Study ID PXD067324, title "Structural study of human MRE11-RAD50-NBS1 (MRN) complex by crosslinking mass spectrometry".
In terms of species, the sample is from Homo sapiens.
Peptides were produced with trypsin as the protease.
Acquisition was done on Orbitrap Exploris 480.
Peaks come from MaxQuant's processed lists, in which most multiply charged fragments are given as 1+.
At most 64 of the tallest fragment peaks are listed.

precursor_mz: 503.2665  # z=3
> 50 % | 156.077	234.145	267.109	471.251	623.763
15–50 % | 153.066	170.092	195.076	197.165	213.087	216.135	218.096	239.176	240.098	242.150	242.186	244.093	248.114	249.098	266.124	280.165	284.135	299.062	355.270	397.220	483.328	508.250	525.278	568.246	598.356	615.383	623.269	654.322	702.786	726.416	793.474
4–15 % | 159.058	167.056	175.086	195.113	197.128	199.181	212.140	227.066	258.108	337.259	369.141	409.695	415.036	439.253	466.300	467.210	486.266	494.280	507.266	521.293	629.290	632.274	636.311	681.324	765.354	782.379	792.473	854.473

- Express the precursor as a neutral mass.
  By the relation M = (m/z − 1.00728) × 3, M is 1506.778 Da.

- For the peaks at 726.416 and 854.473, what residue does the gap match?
  That is a gap of 128.057, so it matches glutamine (Q) (residue mass 128.059).

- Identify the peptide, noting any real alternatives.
  KLIQDQQEQIQH (confidence 99%)

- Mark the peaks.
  [(156.08, "y_1"), (242.19, "b_2"), (266.12, "y_2-H2O"), (267.11, "y_2-NH3"), (284.14, "y_2"), (337.26, "b_3-H2O"), (355.27, "b_3"), (397.22, "y_3"), (466.30, "b_4-NH3"), (483.33, "b_4"), (507.27, "y_4-H2O"), (508.25, "y_4-NH3"), (525.28, "y_4"), (598.36, "b_5"), (636.31, "y_5-H2O"), (654.32, "y_5"), (726.42, "b_6"), (765.35, "y_6-NH3"), (782.38, "y_6"), (854.47, "b_7")]